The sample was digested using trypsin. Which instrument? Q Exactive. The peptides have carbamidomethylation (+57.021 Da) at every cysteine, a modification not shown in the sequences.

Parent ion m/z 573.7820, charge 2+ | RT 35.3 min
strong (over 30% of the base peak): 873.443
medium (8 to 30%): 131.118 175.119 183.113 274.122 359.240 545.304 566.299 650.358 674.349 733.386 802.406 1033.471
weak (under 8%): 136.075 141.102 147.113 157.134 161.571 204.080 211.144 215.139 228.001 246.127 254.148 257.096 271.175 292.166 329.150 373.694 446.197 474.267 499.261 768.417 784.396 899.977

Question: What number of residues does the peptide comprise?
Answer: 10 residues in total.

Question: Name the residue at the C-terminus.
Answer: That is arginine (R).

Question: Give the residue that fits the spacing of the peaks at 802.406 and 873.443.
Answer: A residue mass of 71.037, that of alanine (A), matches the observed gap of 71.037.

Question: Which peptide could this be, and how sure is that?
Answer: LCAQEADALR [99%]

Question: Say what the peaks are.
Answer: 873.443 is y8 | 674.349 is y6 | 802.406 is y7 | 175.119 is y1 | 359.240 is y3 | 545.304 is y5 | 274.122 is b2 | 1033.471 is y9 | 784.396 is y7-H2O | 474.267 is y4 | 246.127 is a2 | 271.175 is y2-NH3

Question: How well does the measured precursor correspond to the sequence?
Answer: Taking 573.7822 as the calculated m/z, the error equals -0.4 ppm.